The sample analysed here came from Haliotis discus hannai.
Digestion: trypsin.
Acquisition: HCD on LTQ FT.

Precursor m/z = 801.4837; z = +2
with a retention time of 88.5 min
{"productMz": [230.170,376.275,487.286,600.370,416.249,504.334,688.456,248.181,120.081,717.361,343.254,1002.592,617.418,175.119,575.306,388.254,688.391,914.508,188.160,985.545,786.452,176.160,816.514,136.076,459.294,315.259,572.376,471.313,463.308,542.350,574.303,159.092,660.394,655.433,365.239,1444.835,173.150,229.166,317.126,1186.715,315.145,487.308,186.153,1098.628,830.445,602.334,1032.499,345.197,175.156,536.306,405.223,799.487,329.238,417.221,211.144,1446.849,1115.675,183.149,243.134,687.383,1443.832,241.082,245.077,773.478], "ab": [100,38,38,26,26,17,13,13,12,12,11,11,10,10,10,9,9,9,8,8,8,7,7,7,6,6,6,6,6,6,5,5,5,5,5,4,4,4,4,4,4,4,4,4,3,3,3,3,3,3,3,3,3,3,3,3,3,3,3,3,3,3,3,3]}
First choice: [TMT6plex]-WAIWQALQK[TMT6plex]
Estimated probability: 0.99
Other candidates: n/a
Modifications: a TMT 6/10/11-plex tag on the N-terminus and a TMT 6/10/11-plex tag on K9
Chemical formula: C72[13C]8H122N16[15N]2O16
Monoisotopic mass: 1600.9495 Da
Intensity explained: 62%
Bond coverage: 8 of 8
Cleavage: one end was not made by the enzyme
Assigned peaks: 159.09 (imm W); 230.17 (tag ion); 315.15 (internal WQ); 376.28 (y1); 388.25 (a1); 416.25 (b1); 459.29 (a2); 487.29 (b2); 487.31 (y2-NH3); 504.33 (y2); 572.38 (a3); 600.37 (b3); 617.42 (y3); 688.46 (y4); 786.45 (b4); 799.49 (y5-NH3); 816.51 (y5); 914.51 (b5); 985.55 (b6); 1002.59 (y6); 1098.63 (b7); 1115.68 (y7); 1186.72 (y8)